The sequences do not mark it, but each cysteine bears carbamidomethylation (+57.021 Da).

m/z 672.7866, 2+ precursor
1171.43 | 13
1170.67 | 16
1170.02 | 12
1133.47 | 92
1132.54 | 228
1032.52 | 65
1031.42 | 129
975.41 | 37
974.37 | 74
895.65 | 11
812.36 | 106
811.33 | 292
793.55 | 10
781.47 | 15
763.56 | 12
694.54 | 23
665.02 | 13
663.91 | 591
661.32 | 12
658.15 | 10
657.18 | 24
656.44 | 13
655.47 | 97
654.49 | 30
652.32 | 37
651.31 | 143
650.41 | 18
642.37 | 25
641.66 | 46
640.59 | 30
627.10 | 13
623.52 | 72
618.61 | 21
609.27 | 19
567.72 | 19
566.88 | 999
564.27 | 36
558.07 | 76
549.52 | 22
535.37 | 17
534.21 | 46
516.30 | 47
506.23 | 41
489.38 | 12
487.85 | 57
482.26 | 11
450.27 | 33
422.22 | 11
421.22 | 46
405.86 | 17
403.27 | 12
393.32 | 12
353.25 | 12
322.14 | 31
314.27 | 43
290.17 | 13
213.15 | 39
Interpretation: VITGYCSNCDR
Certainty: 99%
PTMs: only the fixed ones
Formula: C53H85N17O20S2
Theoretical neutral mass: 1343.5598 Da
Precursor mass error: -0.9 ppm
Source protein: Uncharacterized protein (Tb11.02.0890, Q386H1)
Protein's organism: Trypanosoma brucei
Ions assigned:
y9++ 566.88
p-H2O++ 663.91
y6 811.33
y9 1132.54
y5 651.31
y8 1031.42
y6 M+1 812.36
y9 M+1 1133.47
y7 974.37
y10++ 623.52
y8 M+1 1032.52
y7++ 487.85
b5 534.21
b3 314.27
b2 213.15
y5 M+1 652.32
y7 M+1 975.41
y4 564.27
y3 450.27
b6 694.54
b5 M+1 535.37
y2 290.17

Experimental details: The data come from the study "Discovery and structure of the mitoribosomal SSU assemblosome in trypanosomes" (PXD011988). The sample originates from Trypanosoma brucei brucei TREU927. Reduction (TCEP), alkylation (iodoacetamide), Lys-C and trypsin digestion, Sep-Pak tC18 cleanup; LC-MS/MS on LTQ Orbitrap Elite, 120,000 resolution MS1, ion trap fragmentation. Sample conditions: strain: TREU927; material: affinity-purified mitoribosomal small subunit assembly intermediate. Cleavage enzyme: trypsin. Source instrument: LTQ Orbitrap Elite. Fragment tolerance: 0.5 m/z.